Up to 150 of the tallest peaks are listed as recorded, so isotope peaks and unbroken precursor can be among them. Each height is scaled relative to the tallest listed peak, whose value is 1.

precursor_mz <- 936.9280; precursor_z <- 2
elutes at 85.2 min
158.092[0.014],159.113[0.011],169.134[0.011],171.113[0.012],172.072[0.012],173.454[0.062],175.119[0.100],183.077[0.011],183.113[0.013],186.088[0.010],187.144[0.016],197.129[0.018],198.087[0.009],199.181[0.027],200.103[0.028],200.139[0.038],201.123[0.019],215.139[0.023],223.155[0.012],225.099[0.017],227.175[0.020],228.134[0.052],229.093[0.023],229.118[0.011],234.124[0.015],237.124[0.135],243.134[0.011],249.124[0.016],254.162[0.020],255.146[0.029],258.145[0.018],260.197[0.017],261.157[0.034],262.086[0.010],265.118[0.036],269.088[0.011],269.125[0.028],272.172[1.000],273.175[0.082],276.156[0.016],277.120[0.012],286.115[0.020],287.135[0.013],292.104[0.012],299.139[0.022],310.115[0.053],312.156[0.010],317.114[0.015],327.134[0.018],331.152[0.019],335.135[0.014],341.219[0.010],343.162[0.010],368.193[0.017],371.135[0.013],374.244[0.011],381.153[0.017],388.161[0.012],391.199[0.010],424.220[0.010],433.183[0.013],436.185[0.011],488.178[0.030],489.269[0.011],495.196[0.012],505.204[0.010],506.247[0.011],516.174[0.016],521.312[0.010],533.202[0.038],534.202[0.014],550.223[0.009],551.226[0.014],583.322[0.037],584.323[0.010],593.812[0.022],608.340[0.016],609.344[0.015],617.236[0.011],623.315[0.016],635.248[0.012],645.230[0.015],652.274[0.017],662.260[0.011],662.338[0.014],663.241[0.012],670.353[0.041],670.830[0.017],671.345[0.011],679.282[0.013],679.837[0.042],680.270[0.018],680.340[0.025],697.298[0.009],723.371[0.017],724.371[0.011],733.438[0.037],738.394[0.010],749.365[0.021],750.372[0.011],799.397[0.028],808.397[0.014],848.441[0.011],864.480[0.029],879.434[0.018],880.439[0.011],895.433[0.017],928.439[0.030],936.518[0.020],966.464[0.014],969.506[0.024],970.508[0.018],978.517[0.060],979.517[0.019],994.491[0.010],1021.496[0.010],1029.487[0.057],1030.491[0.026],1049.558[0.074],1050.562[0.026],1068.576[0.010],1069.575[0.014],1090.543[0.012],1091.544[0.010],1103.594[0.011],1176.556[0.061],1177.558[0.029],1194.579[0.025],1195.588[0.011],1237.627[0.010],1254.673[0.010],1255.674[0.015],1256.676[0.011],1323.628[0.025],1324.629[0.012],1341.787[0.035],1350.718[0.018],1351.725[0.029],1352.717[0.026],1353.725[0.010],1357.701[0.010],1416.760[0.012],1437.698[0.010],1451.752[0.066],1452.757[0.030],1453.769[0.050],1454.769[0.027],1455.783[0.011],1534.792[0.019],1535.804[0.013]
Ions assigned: {"175.12": "y1 +R", "272.17": "y2 +P", "583.32": "y5 +PVD", "670.35": "y6 +S", "799.40": "y7 +E", "928.44": "y8 +E", "1029.49": "y9 +T", "1176.56": "y10 +F", "1323.63": "y11 +F", "265.12": "b2 +TY", "436.19": "b4 +GN", "550.22": "b5 +N", "697.30": "b6 +F", "158.09": "y1-NH3", "254.16": "y2-H2O", "255.15": "y2-NH3", "506.25": "y9-H2O++", "533.20": "b5-NH3", "679.28": "b6-H2O", "680.27": "b6-NH3", "237.12": "a2", "169.13": "internal PV-CO", "172.07": "internal GN", "197.13": "internal PV", "229.09": "internal NN", "249.12": "internal FT", "286.12": "internal GNN", "312.16": "internal PVD", "335.14": "internal YGN", "433.18": "internal GNNF", "273.18": "y2 M+1", "534.20": "b5-NH3 M+1", "584.32": "y5 M+1", "1030.49": "y9 M+1", "1177.56": "y10 M+1", "1324.63": "y11 M+1"}
Proposed peptide: TYGNNFFTEESPVDPR
Reliability: firm
Next best: n/a
Modified residues: none | Precursor error: +4.7 ppm | Share of listed intensity explained: 48% | Bond coverage: 11 of 15 | Protein's organism: Fusobacterium nucleatum | Residues the ladder does not order: T1-Y2, G3-N4, P12-D14

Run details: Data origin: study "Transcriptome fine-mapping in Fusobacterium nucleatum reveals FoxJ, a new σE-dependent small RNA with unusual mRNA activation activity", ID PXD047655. Taxon: Fusobacterium nucleatum subsp. nucleatum ATCC 23726. The sample: strain: ATCC 23726; material: cells; genome: NZ_CP028109.1. Protein cleavage by trypsin. The instrument was Orbitrap Fusion, and the fragmentation method was HCD.